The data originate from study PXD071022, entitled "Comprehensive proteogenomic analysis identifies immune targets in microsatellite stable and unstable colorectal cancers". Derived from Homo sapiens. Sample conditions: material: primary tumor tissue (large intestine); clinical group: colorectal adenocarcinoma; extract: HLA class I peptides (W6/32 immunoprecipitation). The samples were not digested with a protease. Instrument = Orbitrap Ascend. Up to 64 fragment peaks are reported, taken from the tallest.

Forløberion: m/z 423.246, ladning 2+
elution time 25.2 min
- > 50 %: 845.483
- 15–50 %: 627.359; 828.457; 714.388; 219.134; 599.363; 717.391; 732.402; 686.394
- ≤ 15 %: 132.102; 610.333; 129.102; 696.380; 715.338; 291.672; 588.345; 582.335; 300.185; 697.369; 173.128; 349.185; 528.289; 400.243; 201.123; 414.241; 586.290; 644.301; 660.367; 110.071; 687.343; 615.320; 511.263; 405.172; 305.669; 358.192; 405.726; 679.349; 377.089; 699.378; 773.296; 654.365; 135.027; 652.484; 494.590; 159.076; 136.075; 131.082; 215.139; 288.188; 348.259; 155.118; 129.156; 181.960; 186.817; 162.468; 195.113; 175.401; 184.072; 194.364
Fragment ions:
* 132.10 = y1
* 201.12 = y2-H2O
* 219.13 = y2
* 305.67 = b6-NH3++
* 349.19 = b7-NH3++
* 414.24 = b3
* 511.26 = b5-NH3
* 528.29 = b5
* 588.35 = y6
* 599.36 = a6
* 610.33 = b6-NH3
* 627.36 = b6
* 686.39 = a7
* 696.38 = b7-H2O
* 697.37 = b7-NH3
* 699.38 = y7-H2O
* 714.39 = b7
* 717.39 = y7
* 845.48 = precursor
Candidate: KERGGVSL - 95%
Modified residues: none
Chemical formula: C35H64N12O12
Explained intensity: 66%
Bonds covered: 6 of 7
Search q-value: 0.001
Precursor neutral mass: 844.477 Da
Order taken from the database: none